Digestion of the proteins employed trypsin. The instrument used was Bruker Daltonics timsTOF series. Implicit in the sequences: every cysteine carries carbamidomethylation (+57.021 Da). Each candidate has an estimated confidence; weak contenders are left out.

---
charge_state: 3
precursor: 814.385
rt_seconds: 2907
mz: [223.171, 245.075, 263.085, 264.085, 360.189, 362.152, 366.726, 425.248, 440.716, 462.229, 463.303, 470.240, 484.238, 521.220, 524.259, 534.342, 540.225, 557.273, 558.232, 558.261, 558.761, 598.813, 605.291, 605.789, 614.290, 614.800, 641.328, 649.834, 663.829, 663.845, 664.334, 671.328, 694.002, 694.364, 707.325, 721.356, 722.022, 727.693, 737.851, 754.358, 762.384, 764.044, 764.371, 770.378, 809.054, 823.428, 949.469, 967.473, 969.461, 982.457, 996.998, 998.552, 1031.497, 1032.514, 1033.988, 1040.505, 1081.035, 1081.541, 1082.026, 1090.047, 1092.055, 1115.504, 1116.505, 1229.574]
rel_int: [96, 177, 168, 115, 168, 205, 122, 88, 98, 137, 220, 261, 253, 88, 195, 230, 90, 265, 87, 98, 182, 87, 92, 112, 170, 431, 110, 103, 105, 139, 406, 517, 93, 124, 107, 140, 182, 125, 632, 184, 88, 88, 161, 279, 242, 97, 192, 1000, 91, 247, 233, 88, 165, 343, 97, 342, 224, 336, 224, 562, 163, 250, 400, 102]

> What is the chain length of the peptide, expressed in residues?
A total of 22 residues.

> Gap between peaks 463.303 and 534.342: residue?
That is a gap of 71.039, so it matches alanine (A) (residue mass 71.037).

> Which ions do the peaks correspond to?
b9+ at 967.47 | y13++ at 737.85 | b20++ at 1090.05 | b19++ at 1040.51 | b20-H2O++ 13C at 1081.54 | b9++ at 484.24 | y10+ at 1115.50 | b18++ at 997.00 | b5+ at 534.34 | b20-H2O++ at 1081.04 | b4+ at 463.30 | y3+ at 362.15 | b9-H2O+ at 949.47 | y2-H2O+ at 245.08 | b11++ at 614.29 | y2+ at 263.09 | b19-H2O++ at 1031.50 | b6+ at 694.36 | b11-H2O++ 13C at 605.79 | b12++ at 663.83 | b8++ at 440.72 | y10++ at 558.26 | b7+ at 823.43 | b11-H2O++ at 605.29

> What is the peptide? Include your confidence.
HIIVACEGSPYVPVHFDASVED
Assignment confidence: 99%

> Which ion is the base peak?
The ion at m/z 967.473 is b9+, corresponding to the first 9 residues (HIIVACEGS), charge 1+.

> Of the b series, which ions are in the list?
b4, b5, b6, b7, b8, b9, b11, b12, b18, b19 and b20.